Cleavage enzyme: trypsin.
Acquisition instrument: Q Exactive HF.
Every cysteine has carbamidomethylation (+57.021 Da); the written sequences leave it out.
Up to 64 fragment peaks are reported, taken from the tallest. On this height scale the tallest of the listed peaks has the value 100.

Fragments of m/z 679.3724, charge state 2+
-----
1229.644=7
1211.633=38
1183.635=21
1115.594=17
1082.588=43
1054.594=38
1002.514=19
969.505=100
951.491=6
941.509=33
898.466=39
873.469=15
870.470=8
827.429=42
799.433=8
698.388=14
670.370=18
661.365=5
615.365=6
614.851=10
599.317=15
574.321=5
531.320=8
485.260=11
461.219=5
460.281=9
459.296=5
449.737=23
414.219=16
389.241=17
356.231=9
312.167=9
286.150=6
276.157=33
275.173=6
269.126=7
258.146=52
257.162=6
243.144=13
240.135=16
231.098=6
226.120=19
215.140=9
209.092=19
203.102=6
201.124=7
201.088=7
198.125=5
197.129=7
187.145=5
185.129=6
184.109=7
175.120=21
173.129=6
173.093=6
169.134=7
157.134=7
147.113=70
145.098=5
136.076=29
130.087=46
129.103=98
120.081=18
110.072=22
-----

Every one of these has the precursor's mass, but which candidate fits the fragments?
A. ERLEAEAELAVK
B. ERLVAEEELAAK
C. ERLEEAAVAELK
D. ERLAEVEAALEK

Chosen: D (ERLAEVEAALEK). b and y ions matched in the spectrum: 5 for A, 8 for B, 10 for C and 17 for D.

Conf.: very strong, 99%
Fragment matches: 147.11 [y1+], 276.16 [y2+], 389.24 [y3+], 460.28 [y4+], 531.32 [y5+], 614.85 [y11++], 286.15 [b2+], 599.32 [b5+], 698.39 [b6+], 827.43 [b7+], 414.22 [b7++], 898.47 [b8+], 449.74 [b8++], 969.51 [b9+], 485.26 [b9++], 1082.59 [b10+], 1211.63 [b11+], 129.10 [y1-H2O+], 130.09 [y1-NH3+], 258.15 [y2-H2O+], 269.13 [b2-NH3+], 951.49 [b9-H2O+], 799.43 [a7+], 870.47 [a8+], 941.51 [a9+], 1054.59 [a10+], 1183.64 [a11+], 670.37 [parent-H2O++], 157.13 [int LA-CO], 173.09 [int AE-CO], 185.13 [int LA], 201.09 [int AE]